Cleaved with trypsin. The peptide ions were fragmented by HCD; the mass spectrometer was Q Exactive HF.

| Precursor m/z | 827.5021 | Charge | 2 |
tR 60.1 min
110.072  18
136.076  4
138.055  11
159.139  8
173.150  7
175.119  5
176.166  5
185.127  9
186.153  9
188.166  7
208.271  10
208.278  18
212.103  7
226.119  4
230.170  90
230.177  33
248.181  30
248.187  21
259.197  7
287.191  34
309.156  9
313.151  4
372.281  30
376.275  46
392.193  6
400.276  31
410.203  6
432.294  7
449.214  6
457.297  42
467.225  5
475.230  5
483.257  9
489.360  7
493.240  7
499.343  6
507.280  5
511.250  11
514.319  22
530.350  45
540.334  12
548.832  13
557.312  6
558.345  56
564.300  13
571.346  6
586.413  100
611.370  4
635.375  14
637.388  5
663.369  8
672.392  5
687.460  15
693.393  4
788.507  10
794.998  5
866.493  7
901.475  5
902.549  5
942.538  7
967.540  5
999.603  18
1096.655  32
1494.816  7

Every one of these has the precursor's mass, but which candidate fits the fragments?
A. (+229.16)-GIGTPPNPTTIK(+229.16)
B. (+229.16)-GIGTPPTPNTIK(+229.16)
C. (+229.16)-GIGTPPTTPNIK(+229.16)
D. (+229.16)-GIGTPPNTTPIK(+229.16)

(+229.16)-GIGTPPNTTPIK(+229.16) (D).

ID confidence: 0.99
Marked peaks:
586.413 y(3)
230.170 tag ion
558.345 b(4)
376.275 y(1)
530.350 a(4)
457.297 b(3)
287.191 b(1)
1096.655 y(8)
400.276 b(2)
372.281 a(2)
999.603 y(7)
687.460 y(4)
548.832 y(8)^2+
540.334 b(4)-H2O
511.250 int. PPNTT
788.507 y(5)
309.156 int. PPN
489.360 y(2)
259.197 a(1)
212.103 int. PN
866.493 b(7)
410.203 int. TPPN
967.540 b(8)
902.549 y(6)
637.388 b(5)-H2O
313.151 int. PNT